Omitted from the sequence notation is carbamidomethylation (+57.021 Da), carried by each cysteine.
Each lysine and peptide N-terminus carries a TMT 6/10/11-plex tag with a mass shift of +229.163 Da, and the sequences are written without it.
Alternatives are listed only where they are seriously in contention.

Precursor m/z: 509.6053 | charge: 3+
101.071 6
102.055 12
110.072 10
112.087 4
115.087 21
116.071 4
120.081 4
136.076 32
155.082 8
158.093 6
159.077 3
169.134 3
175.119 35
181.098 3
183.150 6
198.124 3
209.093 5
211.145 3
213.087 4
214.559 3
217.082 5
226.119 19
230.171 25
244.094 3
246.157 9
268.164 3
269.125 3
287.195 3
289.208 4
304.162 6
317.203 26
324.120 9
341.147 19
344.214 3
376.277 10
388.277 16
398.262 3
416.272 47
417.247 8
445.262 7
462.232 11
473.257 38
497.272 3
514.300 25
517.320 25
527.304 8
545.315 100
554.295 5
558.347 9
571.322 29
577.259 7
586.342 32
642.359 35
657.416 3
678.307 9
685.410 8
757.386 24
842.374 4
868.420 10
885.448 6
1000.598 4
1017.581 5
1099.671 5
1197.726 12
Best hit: SVEPQDAGPLER
Estimated confidence: 0.99
PTMs: only the fixed ones; Elemental formula: C62[13C]4H108N17[15N]O23; Precursor error: +0.1 ppm; From protein: Opioid growth factor receptor (OGFR, Q9NZT2); Stretches of unproven order: P4-Q5
Peak assignments: y1 175.119 | y2 304.162 | y3 417.247 | y4 514.300 | y5 571.322 | y7 757.386 | b1 317.203 | b2 416.272 | b3 545.315 | b6 885.448 | y1-NH3 158.093 | y4-NH3 497.272 | y5-NH3 554.295 | b2-H2O 398.262 | b3-H2O 527.304 | b6-NH3 868.420 | a1 289.208 | a2 388.277 | a3 517.320 | internal GP 155.082 | internal PL-CO 183.150 | internal PQ-CO 198.124 | internal PL 211.145 | internal PQ 226.119 | internal QD 244.094 | internal GPL 268.164 | internal PQD 341.147 | immonium Q 101.071 | immonium E 102.055 | immonium R-NH3 112.087 | tag ion 230.171

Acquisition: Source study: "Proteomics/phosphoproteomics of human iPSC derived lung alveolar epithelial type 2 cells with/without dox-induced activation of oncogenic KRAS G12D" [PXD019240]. The biological material was derived from Homo sapiens. Experimental condition: strain: iPSC line with NKX2-1 GFP and SFTPC tdTomato reporters; material: iPSC-derived alveolar epithelial type 2 cells; genotype: doxycycline-inducible KRAS G12D in AAVS1; extract: whole proteome; tmt mix: doxycycline vs vehicle. The digestion used trypsin. Run on Q Exactive HF-X. Note that fragments of known charge are reported as if singly charged.